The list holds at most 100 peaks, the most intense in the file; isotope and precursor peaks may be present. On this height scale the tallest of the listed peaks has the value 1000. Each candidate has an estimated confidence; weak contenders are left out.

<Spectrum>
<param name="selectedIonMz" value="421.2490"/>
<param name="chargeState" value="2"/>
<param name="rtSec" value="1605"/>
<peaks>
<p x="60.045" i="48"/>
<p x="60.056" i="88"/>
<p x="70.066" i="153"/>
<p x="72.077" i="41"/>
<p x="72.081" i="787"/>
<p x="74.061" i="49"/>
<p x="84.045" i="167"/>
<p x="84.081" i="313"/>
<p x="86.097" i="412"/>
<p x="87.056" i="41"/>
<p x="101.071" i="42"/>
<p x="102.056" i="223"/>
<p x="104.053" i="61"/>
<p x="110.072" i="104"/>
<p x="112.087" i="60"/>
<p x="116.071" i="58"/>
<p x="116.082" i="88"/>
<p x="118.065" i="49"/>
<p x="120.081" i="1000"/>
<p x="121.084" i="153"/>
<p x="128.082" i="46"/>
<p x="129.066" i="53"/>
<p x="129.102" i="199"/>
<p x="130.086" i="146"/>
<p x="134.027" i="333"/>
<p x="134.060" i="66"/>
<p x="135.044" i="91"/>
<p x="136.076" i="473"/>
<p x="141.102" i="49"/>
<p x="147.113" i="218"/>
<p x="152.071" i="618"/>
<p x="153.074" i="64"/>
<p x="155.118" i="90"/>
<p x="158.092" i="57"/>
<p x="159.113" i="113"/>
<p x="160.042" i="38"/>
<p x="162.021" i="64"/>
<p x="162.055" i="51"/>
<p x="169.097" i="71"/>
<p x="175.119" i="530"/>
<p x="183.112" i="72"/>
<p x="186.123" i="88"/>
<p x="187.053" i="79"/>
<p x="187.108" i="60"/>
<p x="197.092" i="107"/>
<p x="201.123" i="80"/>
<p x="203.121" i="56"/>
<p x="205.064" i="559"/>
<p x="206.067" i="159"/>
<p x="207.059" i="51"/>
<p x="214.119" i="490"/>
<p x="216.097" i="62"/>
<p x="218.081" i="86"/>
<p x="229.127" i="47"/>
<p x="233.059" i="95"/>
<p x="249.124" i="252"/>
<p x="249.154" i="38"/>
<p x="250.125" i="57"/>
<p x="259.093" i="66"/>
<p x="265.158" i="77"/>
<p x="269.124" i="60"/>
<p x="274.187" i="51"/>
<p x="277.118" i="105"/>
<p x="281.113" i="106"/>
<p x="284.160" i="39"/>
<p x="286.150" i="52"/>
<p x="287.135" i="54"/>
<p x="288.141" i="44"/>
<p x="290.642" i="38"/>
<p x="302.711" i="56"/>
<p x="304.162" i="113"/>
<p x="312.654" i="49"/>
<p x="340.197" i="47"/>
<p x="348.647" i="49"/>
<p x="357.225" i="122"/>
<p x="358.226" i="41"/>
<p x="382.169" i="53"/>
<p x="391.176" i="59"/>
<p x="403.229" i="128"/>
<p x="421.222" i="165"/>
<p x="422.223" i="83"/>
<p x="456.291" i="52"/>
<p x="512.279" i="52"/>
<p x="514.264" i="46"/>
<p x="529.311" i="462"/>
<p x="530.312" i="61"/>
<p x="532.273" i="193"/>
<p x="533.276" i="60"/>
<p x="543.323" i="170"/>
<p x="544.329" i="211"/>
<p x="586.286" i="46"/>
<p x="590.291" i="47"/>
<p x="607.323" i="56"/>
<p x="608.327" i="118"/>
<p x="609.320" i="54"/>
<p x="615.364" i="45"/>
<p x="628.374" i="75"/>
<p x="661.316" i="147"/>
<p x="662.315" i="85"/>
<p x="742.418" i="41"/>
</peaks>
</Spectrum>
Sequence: VNVPK(cm)AR (0.55)
Precursor neutral mass: 840.483 Da
Fragment assignments:
70.066  imm P
72.081  imm V
87.056  imm N
112.087  imm R-NH3
158.092  y1-NH3
175.119  y1
186.123  a2
197.092  b2-NH3
214.119  b2
229.127  y2-NH3
265.158  y4(2+)
512.279  y4-NH3
529.311  y4
530.312  y4+i
628.374  y5
742.418  y6

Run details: The study's record names Caenorhabditis elegans and Homo sapiens. For digestion, trypsin was used. Peptides were fragmented with HCD and the spectra were recorded on Q Exactive HF.